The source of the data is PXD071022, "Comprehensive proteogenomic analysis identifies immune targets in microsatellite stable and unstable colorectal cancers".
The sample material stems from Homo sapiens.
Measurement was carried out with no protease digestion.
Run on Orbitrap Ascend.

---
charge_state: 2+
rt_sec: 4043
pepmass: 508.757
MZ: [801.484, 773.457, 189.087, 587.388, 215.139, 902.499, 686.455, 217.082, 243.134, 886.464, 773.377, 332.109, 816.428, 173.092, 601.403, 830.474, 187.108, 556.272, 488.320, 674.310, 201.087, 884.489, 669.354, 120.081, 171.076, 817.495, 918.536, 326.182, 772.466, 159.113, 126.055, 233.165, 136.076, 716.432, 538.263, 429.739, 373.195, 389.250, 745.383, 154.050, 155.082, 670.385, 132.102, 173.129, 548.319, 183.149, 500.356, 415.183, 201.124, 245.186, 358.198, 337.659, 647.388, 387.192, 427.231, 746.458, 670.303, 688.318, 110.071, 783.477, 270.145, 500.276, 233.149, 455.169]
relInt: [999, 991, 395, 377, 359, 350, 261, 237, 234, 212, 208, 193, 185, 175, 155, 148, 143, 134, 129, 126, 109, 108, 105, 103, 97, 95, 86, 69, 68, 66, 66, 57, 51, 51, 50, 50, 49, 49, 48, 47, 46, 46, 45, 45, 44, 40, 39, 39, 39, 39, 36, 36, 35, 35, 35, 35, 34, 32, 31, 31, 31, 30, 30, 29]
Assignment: AEFIETHGI (90%)
Monoisotopic mass: 1015.4975 Da
Backbone bonds with an ion: 6 of 8
Taxon: Homo sapiens
Order not shown by the fragments: A1-E2, H7-G8
Annotated peaks: 110.071 Imm-H | 120.081 Imm-F | 132.102 y1 | 173.092 a2 | 201.087 b2 | 326.182 y3 | 427.231 y4 | 538.263 y5-H2O | 556.272 y5 | 669.354 y6 | 816.428 y7